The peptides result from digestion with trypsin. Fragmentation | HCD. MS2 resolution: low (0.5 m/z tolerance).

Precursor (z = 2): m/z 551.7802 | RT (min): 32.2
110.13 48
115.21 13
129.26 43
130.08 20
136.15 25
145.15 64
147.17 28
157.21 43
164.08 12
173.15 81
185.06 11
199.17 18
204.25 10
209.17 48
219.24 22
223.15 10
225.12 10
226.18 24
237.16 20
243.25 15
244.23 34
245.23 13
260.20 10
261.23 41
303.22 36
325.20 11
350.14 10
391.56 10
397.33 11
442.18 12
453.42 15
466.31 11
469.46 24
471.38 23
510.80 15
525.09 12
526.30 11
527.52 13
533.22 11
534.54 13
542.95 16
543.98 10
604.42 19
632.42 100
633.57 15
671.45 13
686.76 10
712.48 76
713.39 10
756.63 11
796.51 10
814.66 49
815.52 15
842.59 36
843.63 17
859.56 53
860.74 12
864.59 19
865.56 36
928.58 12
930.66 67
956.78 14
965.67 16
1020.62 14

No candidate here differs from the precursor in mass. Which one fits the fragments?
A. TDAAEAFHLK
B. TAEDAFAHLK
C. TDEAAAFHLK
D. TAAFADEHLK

D, i.e. TAAFADEHLK. Matches among the b and y ions: 7 for A, 8 for B, 7 for C and 12 for D.

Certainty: 99%
Ion assignments: b_2 = 173.15 | y_6 = 712.48 | y_8 = 930.66 | a_2 = 145.15 | y_7 = 859.56 | imm. H = 110.13 | y_1-H2O = 129.26 | b_3 = 244.23 | y_1 = 147.17 | b_3-H2O = 226.18 | precursor-H2O(2+) = 542.95 | y_2-NH3 = 243.25 | y_7 isotope = 860.74 | a_9 = 928.58 | y_3 = 397.33 | y_6 isotope = 713.39 | y_2 = 260.20